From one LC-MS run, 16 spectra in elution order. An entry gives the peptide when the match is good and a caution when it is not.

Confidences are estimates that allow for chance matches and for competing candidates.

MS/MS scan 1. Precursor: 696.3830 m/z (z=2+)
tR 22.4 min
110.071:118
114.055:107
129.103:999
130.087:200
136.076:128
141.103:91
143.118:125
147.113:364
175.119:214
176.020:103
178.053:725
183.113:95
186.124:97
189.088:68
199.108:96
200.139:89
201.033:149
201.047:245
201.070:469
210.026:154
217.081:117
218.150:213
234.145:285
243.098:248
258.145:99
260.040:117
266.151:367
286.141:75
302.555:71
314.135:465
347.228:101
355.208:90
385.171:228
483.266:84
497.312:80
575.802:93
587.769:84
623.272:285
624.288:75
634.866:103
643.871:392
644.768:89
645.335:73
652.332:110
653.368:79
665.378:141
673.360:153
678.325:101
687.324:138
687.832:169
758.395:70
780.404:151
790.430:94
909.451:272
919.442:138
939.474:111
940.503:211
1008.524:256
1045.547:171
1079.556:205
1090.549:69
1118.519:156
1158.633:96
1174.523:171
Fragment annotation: y1-H2O = 129.103, y1 = 147.113, y2 = 234.145, y9 = 1079.556, y1-NH3 = 130.087, b9 = 1045.547, y3 = 347.228, b10 = 1158.633, y7 = 790.430, y10++ = 575.802
Top candidate: KLATM(+57.02)NLTDISK - speculative, 35%

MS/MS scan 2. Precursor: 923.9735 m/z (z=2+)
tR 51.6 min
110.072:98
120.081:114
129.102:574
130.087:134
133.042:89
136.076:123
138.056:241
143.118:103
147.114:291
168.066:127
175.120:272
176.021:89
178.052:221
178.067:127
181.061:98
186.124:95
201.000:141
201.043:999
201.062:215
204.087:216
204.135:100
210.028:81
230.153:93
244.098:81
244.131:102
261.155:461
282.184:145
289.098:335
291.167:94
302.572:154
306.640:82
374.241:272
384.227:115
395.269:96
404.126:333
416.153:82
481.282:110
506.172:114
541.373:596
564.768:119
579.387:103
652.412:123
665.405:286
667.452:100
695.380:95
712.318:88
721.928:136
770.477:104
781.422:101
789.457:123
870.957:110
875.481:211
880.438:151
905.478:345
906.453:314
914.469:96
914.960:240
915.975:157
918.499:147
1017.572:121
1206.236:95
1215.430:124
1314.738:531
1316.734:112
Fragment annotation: y1-H2O = 129.102, y13 = 1314.738, y3 = 261.155, b2 = 289.098, b3 = 404.126, y1 = 147.114, y4 = 374.241, precursor-NH3++ = 914.960, y9 = 918.499, y14++ = 721.928, y1-NH3 = 130.087, y8 = 789.457, y10 = 1017.572, y3-NH3 = 244.131, y2 = 204.135, precursor-H2O++ = 914.469, y2-H2O = 186.124, a1 = 133.042, b6-H2O = 712.318
Top candidate: C(+57.02)QDKPTVVESQSLIGGK with an M+1 precursor - firm, 99%
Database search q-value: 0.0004
Organism: Tenebrio molitor

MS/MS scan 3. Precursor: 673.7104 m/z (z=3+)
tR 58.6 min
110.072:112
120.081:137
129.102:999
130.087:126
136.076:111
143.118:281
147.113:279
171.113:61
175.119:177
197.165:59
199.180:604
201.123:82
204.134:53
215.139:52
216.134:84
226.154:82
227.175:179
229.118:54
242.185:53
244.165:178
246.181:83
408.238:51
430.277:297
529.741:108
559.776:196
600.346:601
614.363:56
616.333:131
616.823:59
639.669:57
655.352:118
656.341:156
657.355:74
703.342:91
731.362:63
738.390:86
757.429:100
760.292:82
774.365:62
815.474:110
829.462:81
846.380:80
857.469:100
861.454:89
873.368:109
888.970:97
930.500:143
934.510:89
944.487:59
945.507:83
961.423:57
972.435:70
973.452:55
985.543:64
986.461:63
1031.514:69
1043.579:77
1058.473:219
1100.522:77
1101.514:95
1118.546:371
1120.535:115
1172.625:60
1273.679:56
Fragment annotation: y5 = 600.346, y1 = 175.119, y8 = 930.500, y7 = 815.474, y16++ = 888.970, y13++ = 738.390, y17++ = 945.507, b8-NH3 = 829.462, y9 = 1043.579, y10 = 1172.625, y11 = 1273.679, b2 = 242.185, y7++ = 408.238
Top candidate: KLSTLTTTELDSKPQLSR with an M+1 precursor - firm, 99%
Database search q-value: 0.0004
Organism: Tenebrio molitor

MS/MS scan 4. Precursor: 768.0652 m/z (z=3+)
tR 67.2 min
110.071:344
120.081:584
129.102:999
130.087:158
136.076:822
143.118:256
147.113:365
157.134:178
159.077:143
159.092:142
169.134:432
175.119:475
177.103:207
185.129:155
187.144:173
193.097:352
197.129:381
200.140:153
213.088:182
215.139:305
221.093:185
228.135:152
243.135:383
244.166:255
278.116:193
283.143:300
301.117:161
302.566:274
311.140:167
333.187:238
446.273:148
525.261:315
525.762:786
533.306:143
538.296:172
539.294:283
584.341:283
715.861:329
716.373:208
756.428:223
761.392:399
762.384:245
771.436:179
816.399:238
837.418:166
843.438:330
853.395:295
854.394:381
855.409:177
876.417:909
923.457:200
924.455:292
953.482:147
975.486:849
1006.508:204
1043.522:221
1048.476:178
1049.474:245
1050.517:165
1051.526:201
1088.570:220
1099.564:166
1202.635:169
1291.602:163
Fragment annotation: y8 = 876.417, y9 = 975.486, y1 = 175.119, y7 = 761.392, b6 = 584.341, b15-NH3++ = 762.384, y3 = 333.187, b8 = 756.428, y10 = 1088.570, b11 = 1099.564, y4 = 446.273, y5 = 533.306
Top candidate: KVDAGLTASQQNLVDNNSISAR with an M+1 precursor - firm, 98%
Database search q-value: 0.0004
Organism: Tenebrio molitor

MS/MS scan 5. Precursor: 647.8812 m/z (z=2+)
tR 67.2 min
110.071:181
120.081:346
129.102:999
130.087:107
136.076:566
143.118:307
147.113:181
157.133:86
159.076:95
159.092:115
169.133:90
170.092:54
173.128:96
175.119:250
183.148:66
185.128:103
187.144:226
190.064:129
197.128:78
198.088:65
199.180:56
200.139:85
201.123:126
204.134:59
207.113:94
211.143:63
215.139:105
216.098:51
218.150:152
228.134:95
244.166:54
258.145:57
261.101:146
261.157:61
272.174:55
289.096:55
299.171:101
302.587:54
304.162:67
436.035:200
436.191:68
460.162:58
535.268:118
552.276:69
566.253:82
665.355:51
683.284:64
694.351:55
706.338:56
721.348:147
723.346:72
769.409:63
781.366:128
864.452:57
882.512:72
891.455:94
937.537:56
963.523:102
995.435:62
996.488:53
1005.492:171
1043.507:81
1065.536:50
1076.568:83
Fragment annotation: immonium H = 110.071, y2 = 218.150, y2-NH3 = 201.123, b2 = 185.128, b9 = 963.523, b3 = 299.171, a2 = 157.133, y2-H2O = 200.139, y8 = 882.512, b8 = 864.452
Top candidate: IANILHSDVIKA with an M+1 precursor - good, 90%
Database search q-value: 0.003
Organism: Tenebrio molitor

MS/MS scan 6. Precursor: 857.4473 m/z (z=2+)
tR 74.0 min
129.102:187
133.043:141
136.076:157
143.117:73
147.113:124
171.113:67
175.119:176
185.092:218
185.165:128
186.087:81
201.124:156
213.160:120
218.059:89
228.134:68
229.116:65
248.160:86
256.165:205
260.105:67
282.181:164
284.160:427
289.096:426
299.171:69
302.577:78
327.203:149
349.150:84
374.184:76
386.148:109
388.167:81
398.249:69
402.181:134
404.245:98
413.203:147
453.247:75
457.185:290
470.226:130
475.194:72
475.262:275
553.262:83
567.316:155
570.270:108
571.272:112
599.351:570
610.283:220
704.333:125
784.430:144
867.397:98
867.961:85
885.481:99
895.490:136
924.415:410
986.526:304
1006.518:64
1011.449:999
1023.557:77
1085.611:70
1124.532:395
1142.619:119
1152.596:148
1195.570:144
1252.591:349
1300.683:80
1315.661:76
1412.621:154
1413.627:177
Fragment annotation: y1-H2O = 129.102, immonium Y = 136.076, y5 = 567.316, b3 = 327.203, y11 = 1152.596, y9 = 895.490, a2 = 185.165, y1 = 147.113, b2 = 213.160, y4 = 404.245, y2 = 248.160, y10 = 1023.557, y12 = 1315.661, y10-NH3 = 1006.518
Top candidate: VLNAYEQGTAVYGVTK with an M+1 precursor - good, 90%
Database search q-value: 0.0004
Organism: Tenebrio molitor

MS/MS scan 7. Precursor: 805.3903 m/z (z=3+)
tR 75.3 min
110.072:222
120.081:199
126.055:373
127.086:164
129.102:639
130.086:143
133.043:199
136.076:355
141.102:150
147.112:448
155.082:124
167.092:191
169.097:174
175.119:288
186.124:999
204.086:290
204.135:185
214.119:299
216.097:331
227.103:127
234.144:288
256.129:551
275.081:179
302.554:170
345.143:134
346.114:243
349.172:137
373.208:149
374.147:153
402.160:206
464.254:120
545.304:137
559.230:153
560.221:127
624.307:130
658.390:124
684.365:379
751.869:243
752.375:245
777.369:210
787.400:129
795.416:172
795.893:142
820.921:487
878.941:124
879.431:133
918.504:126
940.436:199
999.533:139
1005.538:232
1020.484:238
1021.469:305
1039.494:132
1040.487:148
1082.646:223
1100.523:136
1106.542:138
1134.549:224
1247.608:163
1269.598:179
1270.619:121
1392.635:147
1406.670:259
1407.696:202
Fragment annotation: a2 = 186.124, y1-H2O = 129.102, y15++ = 820.921, y1 = 147.112, b2 = 214.119, immonium H = 110.072, immonium F = 120.081, immonium C(cam) = 133.043, y2 = 204.135, b5 = 559.230, b3 = 374.147, y1-NH3 = 130.086, y9 = 999.533, y5 = 545.304, y20++ = 1100.523, y6 = 658.390
Top candidate: NVC(+57.02)NAVDPSKDVDGFHIQNVGK with an M+1 precursor - good, 90%
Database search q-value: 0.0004
Organism: Tenebrio molitor

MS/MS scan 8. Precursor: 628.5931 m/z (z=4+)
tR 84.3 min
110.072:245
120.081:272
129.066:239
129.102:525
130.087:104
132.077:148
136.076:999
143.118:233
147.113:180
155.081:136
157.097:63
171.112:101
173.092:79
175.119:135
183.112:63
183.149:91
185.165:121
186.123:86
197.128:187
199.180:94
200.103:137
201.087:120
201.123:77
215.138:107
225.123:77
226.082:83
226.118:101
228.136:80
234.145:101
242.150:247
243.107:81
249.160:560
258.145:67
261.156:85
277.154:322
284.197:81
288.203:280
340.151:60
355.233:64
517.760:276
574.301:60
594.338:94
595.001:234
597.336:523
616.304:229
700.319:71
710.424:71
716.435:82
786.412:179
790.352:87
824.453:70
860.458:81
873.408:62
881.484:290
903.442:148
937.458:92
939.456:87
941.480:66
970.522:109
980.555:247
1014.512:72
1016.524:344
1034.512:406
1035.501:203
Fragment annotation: y1-H2O = 129.102, y10 = 1034.512, y10++ = 517.760, b2 = 129.066, y1 = 147.113, b3 = 200.103, y1-NH3 = 130.087, y2 = 234.145, y9 = 937.458, y3-H2O++ = 173.092, y11++ = 574.301
Top candidate: GAAEGLDGLGKPIIALPSSTNKGESK with an M+1 precursor - good, 90%
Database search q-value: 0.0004
Organism: Tenebrio molitor

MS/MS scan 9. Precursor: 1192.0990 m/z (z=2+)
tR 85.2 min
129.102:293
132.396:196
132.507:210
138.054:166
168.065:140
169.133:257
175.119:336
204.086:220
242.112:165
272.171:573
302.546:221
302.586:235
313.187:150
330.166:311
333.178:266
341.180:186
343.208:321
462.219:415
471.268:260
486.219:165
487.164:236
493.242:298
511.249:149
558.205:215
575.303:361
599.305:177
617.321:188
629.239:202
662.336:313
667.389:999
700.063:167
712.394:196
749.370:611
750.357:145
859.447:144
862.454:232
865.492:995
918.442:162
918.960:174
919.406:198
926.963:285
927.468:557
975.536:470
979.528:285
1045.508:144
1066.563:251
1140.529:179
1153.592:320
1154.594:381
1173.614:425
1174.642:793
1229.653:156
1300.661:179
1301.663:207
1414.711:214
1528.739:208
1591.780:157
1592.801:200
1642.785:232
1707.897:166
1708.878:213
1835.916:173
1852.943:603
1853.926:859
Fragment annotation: y6 = 667.389, y8 = 865.492, y17 = 1852.943, y2 = 272.171, y17++ isotope = 927.468, y11 isotope = 1154.594, y1 = 175.119, y3 = 343.208, y11 = 1153.592, y17++ = 926.963, y9 = 979.528, y4 = 471.268, y10 = 1066.563, y15 = 1642.785, y13 = 1414.711, y14 = 1528.739, y12 isotope = 1301.663, int SGPV = 341.180, y12 = 1300.661, y17-NH3 = 1835.916, int SGP = 242.112, y17-NH3++ = 918.442, b6-H2O = 511.249
Top candidate: STSGPVPINNNFSSNPTPVQAPR with an M+2 precursor - firm, 99%
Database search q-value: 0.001
Organism: Tenebrio molitor

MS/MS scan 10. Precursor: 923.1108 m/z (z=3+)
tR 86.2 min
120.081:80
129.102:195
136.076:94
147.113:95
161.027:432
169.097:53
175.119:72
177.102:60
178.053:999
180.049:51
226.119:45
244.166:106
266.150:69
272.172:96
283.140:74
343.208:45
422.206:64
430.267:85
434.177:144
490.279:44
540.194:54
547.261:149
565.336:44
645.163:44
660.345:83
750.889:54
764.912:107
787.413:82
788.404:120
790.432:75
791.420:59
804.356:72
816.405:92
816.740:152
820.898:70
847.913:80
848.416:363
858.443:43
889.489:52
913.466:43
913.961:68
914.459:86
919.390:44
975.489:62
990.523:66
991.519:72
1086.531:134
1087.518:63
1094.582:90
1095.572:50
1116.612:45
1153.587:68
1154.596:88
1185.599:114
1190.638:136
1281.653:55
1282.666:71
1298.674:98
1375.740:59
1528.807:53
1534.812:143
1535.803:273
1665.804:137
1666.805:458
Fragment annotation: y1-H2O = 129.102, y23+++ isotope = 816.740, y15++ = 764.912, y2 = 244.166, y1 = 147.113, immonium Y = 136.076, y23+++ = 816.405, y4 = 430.267, immonium F = 120.081, y18++ = 975.489, a2 = 177.102, y15 = 1528.807
Top candidate: GFDPGQNTYEEPVTDGSTVKVDVSPK with an M+1 precursor - tentative, 60%

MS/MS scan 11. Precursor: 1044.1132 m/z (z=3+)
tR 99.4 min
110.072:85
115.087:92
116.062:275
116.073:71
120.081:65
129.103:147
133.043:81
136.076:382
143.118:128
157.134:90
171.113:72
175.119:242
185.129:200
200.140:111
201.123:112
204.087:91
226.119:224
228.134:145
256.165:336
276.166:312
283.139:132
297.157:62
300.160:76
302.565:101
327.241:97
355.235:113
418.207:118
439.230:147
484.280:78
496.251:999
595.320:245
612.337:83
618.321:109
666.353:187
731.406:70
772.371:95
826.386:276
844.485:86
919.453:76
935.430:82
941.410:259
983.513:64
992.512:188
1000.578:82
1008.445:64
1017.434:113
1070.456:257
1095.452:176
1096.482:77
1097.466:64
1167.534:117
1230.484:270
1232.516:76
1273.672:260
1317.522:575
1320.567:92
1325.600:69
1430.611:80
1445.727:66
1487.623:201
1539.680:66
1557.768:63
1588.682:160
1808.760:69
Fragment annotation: y4 = 496.251, y11 = 1317.522, immonium Y = 136.076, b3 = 256.165, y2 = 276.166, y7 = 826.386, y10 = 1230.484, y8 = 941.410, y9 = 1070.456, y5 = 595.320, y1 = 175.119, int PQ = 226.119, y13 = 1487.623, b2 = 185.129, y6 = 666.353, b9 = 1095.452, y14 = 1588.682, y3 = 439.230, int AVG = 228.134, int PQG = 283.139, int AV-CO = 143.118, y18++ = 1017.434, b4 = 355.235, int LS = 201.123, a4 = 327.241, b7 = 772.371, b11 = 1320.567, a2 = 157.134, b6 = 612.337, b8 = 935.430, immonium C(cam) = 133.043, y12 = 1430.611, b5 = 484.280, int AV = 171.113, y16 = 1808.760, y18-H2O++ = 1008.445, y19++ = 1097.466
Top candidate: ALAVEQC(+57.02)YC(+57.02)PQGYTGLSC(+57.02)EDC(+57.02)AVGYTR with an M+2 precursor - firm, 99%
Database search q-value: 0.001
Organism: Tenebrio molitor

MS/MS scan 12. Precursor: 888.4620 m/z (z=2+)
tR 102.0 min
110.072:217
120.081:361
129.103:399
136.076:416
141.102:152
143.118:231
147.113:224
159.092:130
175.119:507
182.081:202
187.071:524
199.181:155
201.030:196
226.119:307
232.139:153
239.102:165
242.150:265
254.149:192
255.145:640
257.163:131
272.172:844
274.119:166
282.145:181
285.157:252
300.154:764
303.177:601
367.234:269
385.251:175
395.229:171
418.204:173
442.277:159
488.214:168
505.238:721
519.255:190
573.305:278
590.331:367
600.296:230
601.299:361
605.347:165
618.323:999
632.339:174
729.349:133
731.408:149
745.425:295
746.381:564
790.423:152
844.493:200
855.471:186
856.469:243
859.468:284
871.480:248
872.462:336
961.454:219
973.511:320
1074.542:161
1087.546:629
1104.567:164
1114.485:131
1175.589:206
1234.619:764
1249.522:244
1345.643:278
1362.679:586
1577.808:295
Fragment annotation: y6 = 618.323, b3 = 300.154, y11 = 1234.619, y5 = 505.238, y10 = 1087.546, y3 = 303.177, y12 = 1362.679, y7 = 746.381, b2 = 187.071, y1 = 175.119, y6-NH3 = 601.299, immonium F = 120.081, y9 = 973.511, y8 = 859.468, y12-NH3 = 1345.643, int IQ = 242.150, b3-H2O = 282.145, y4 = 418.204, b4-H2O = 395.229, y5-NH3 = 488.214, y2 = 232.139, y7-NH3 = 729.349
Top candidate: EGLIQFNNIQLSDAGR with an M+1 precursor - firm, 99%
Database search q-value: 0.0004
Organism: Tenebrio molitor

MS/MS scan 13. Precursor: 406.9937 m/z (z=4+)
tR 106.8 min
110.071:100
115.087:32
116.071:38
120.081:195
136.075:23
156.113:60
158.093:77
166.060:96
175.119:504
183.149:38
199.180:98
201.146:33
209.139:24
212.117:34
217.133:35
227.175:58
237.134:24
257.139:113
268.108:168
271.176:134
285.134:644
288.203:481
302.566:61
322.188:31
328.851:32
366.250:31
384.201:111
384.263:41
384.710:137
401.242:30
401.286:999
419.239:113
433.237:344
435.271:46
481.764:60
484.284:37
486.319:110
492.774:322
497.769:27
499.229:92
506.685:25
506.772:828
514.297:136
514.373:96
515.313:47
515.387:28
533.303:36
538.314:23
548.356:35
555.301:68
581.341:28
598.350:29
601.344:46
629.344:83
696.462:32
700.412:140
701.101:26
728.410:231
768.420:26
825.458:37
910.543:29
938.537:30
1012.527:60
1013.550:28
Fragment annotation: y3 = 401.286, b8++ = 506.772, b2 = 285.134, y1 = 175.119, y2 = 288.203, b7++ = 433.237, immonium F = 120.081, b6++ = 384.710, y2-NH3 = 271.176, a2 = 257.139, b3 = 384.201, immonium H = 110.071, int II-CO = 199.180, y4 = 514.373, b4 = 499.229, y1-NH3 = 158.093, b9++ = 555.301, b8 = 1012.527, int II = 227.175, y3-NH3 = 384.263, int VDLR = 484.284, y3++ = 201.146, b8-H2O++ = 497.769, b6 = 768.420, int HV-CO = 209.139, int HV = 237.134
Top candidate: FHVDLRPFPIILR with an M+2 precursor - firm, 99%
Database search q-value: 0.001
Organism: Tenebrio molitor

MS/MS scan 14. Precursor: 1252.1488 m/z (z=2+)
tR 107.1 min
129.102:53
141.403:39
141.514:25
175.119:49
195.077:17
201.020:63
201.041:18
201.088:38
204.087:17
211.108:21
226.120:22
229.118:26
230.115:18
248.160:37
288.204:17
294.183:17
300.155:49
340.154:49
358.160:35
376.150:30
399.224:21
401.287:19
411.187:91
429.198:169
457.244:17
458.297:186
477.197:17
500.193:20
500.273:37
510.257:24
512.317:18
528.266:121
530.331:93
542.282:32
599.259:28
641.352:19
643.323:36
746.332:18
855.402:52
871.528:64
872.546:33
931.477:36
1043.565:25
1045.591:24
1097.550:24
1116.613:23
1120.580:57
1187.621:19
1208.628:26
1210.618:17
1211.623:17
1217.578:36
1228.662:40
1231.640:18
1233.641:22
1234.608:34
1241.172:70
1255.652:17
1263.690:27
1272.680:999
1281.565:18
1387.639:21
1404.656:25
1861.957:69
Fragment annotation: y4 = 458.297, b4 = 429.198, b5 = 528.266, b4-H2O = 411.187, y17 = 1861.957, y1-H2O = 129.102, int VEA = 300.155, b3-H2O = 340.154, a5 = 500.273, y2 = 248.160, y17++ = 931.477, b3 = 358.160, int PQNC(+57.02)V = 599.259, y12 = 1263.690, b2 = 229.118, y10 = 1045.591, b5-H2O = 510.257, b2-H2O = 211.108, int VEAV = 399.224, int PQNC(+57.02) = 500.193, b6 = 641.352, int PQNC(+57.02)VF = 746.332
Top candidate: EVEAVIPQNC(+57.02)VFATNTSAIPITK with an M+1 precursor - good, 90%
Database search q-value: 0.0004
Organism: Tenebrio molitor

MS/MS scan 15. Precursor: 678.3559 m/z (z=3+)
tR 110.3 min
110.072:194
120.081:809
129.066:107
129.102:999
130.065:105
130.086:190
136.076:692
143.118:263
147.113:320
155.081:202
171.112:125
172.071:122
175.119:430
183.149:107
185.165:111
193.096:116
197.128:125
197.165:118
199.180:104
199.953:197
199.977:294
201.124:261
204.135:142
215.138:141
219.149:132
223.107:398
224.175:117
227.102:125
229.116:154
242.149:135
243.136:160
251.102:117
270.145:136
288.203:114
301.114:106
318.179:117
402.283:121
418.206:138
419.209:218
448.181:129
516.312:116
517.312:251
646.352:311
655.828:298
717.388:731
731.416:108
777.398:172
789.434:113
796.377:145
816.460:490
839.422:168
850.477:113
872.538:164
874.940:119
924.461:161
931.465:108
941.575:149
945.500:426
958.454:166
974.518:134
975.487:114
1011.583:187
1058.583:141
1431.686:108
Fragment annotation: y1-H2O = 129.102, immonium F = 120.081, y6 = 717.388, y7 = 816.460, y8 = 945.500, y1 = 147.113, y5 = 646.352, y4 = 517.312, y1-NH3 = 130.086, y14++ = 839.422, b8-NH3 = 958.454, y9 = 1058.583, y3 = 402.283, y15++ = 874.940, b8 = 975.487, y12 = 1431.686, b6 = 731.416
Top candidate: (+43.01)-KLAFVEDELEVAEDRVK - fair, 80%

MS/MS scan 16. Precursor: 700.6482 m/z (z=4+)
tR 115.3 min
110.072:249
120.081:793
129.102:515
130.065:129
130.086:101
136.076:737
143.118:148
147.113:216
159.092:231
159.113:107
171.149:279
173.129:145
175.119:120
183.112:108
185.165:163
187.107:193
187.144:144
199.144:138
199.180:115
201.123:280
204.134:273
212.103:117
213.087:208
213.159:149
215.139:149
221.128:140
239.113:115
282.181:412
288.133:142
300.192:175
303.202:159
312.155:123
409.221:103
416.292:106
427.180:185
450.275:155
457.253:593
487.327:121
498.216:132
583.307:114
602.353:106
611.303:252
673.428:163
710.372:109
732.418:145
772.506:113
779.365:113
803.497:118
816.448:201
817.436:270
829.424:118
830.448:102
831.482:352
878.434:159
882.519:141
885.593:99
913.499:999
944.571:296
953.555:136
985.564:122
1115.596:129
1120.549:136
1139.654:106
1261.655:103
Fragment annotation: y9 = 913.499, y9++ = 457.253, y1-H2O = 129.102, b3-H2O = 282.181, b2 = 201.123, y2 = 204.134, int PDVDAL = 611.303, y1 = 147.113, y8 = 816.448, y2-NH3 = 187.107, int PDVD = 427.180, b3 = 300.192, y3 = 303.202, a2 = 173.129, int PDVDA = 498.216, int PDV = 312.155, y19++ = 985.564, y5 = 487.327, b8 = 829.424, b2-H2O = 183.112, y6 = 602.353, y11 = 1139.654, y4 = 416.292, b16++ = 830.448, y1-NH3 = 130.086
Top candidate: ISVVSVEDPPVRQPGVILPDVDALVGK with an M+1 precursor - good, 90%
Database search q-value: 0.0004
Organism: Tenebrio molitor

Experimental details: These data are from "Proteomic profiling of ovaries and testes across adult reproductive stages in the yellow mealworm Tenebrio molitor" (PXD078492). The analysed material came from Tenebrio molitor. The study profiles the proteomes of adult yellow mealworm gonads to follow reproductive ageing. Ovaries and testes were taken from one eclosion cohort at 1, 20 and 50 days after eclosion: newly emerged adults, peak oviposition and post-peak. Experimental condition: material: ovary; time: 1 days post-eclosion. Protein digestion was performed with trypsin. The measurements used Q Exactive HF as the mass spectrometer and HCD for fragmentation.